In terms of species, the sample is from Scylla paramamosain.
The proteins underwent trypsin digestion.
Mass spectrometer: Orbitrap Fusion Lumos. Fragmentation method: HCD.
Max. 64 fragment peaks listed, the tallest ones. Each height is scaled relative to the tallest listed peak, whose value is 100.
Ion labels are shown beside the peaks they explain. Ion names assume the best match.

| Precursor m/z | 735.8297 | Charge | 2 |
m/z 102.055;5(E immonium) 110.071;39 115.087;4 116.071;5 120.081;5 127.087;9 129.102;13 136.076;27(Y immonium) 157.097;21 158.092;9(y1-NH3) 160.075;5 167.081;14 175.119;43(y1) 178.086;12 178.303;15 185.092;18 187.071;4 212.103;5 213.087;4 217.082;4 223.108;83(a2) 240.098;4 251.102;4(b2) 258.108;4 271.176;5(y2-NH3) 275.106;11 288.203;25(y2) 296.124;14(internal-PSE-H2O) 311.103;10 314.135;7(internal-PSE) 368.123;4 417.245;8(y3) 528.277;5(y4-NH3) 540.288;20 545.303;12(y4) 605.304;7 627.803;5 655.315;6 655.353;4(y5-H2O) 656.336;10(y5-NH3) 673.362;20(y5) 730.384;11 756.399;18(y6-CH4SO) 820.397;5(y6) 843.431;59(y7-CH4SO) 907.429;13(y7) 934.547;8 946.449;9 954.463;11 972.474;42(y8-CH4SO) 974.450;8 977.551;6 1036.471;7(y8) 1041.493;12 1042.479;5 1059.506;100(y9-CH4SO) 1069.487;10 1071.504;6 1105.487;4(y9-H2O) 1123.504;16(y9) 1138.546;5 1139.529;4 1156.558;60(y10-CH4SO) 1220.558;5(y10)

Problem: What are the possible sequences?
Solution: SYPSESM[Oxidation]QQELR, 99%